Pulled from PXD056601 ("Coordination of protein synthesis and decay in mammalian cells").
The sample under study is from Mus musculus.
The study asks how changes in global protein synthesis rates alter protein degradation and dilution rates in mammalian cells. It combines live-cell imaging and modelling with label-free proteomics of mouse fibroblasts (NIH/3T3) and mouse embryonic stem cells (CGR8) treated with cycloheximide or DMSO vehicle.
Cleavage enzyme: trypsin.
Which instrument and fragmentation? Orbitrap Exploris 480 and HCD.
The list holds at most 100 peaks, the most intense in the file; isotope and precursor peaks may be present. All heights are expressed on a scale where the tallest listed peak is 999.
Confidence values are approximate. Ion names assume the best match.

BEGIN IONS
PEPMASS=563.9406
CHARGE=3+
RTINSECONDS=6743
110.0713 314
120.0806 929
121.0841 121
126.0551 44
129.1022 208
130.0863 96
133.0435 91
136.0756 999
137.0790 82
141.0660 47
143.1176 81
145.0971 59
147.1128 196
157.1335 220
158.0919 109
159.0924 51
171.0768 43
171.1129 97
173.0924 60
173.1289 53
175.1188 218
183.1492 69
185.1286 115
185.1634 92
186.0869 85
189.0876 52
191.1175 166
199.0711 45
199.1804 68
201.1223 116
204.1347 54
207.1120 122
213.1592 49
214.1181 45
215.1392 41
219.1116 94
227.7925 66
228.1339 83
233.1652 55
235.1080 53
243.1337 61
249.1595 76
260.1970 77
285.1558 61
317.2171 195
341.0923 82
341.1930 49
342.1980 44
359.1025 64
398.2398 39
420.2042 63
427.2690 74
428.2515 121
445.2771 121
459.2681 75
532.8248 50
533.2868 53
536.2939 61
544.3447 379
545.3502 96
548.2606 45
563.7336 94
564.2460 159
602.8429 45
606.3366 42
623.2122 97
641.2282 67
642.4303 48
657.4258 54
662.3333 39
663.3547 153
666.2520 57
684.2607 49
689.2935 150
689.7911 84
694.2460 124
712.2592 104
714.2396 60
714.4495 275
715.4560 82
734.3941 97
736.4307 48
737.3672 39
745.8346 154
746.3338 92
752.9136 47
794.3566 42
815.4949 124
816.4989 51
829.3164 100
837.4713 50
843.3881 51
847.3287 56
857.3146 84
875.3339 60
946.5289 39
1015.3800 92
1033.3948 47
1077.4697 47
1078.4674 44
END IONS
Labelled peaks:
y1 147.11
y2 260.20
y3 317.22
y4 445.28
y5 544.34
y6 657.43
y7 714.45
y8 815.49
y13²⁺ 737.37
b5 641.23
b6 712.26
b7 875.33
b9 1033.39
y1-H2O 129.10
y1-NH3 130.09
y4-H2O 427.27
y4-NH3 428.25
b2-H2O 199.07
b3-H2O 359.10
b5-H2O 623.21
b6-H2O 694.25
b7-H2O 857.31
b9-H2O 1015.38
a2 189.09
a6 684.26
a7 847.33
internal VQG 285.16
internal GIVQ 398.24
immonium C(cam) 133.04
immonium Y 136.08
immonium Y M+1 137.08
y5 M+1 545.35
y7 M+1 715.46
y8 M+1 816.50
Best match: ESC(+57.02)LEAYTGIVQGLK and a sodium ion in place of a proton (+21.982 Da), position not fixed by the fragments
Estimated confidence: 90%
Observed mass: 1688.800 Da